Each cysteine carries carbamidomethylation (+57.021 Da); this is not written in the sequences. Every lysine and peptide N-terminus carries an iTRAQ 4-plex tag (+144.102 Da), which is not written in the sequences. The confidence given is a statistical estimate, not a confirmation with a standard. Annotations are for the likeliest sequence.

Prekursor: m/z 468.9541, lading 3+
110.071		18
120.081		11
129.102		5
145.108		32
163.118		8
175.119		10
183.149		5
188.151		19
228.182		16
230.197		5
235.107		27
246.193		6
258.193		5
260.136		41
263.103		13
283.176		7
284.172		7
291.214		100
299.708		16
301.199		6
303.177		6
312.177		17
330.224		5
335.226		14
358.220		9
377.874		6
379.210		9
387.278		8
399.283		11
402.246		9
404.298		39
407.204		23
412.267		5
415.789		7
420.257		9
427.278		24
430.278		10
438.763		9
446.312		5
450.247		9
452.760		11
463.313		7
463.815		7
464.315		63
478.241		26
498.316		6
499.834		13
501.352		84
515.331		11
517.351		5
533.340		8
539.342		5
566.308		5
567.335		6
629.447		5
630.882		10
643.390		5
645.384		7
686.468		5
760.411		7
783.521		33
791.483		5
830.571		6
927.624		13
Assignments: 291.214 y1, 404.298 y2, 501.352 y3, 387.278 y4²⁺, 830.571 y5, 415.789 y5²⁺, 927.624 y6, 464.315 y6²⁺, 499.834 y7²⁺, 260.136 b1, 407.204 b2, 478.241 b3, 452.760 b6²⁺, 379.210 a2, 450.247 a3, 330.224 internal GK, 427.278 internal PGK, 498.316 internal APGK, 120.081 imm F, 145.108 intact tag
Candidate sequences: {"DFAPGKPLK": "very likely, 90%"}
Formula: C58[13C]9H109N14[15N]3O15
Calculated monoisotopic mass: 1403.8502 Da
Error: -6.9 ppm
Cleavages seen: 8 of 8
Taxon: Mus musculus
Measured neutral mass: 1403.840 Da
Order taken from the database: none

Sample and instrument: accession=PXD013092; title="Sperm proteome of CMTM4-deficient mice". The biological source of the sample is Mus musculus. The sample: material: sperm; itraq mix: Cmtm4 knockout and wild type. For digestion, trypsin was used. The experiment used Q Exactive as its mass spectrometer.